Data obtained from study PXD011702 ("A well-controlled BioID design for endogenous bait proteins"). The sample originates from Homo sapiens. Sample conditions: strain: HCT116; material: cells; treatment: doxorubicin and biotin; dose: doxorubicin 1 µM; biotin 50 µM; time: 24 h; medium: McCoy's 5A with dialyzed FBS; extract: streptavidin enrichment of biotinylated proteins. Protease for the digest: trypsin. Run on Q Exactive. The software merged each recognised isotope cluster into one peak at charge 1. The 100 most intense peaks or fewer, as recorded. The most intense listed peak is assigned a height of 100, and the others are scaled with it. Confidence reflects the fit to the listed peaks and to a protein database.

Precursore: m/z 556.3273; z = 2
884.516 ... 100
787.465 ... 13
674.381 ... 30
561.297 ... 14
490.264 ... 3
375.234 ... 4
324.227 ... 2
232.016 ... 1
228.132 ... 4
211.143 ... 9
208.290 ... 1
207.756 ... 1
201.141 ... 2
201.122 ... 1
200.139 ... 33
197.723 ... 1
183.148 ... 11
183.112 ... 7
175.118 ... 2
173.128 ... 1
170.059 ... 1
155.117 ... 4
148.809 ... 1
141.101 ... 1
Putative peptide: AVGPIIEKER
ID confidence: 99%
Molecular formula: C49H86N14O15
Calculated monoisotopic mass: 1110.6397 Da
Precursor error: +0.3 ppm
Protein match: E3 ubiquitin-protein ligase UBR4 (UBR4, Q5T4S7)
Location: 2491-2500
Species: Homo sapiens
Cleavage: one end was not made by the enzyme
Order not fixed by the main ion series: A1-G3, E7-E9
Interpreted peaks:
ion	m/z
y1	175.118
int(PI-CO)	183.148
a3	200.139
a3 M+1	201.141
int(PI)	211.143
b3	228.132
int(PII)	324.227
y4	561.297
y5	674.381
y6	787.465
y7	884.516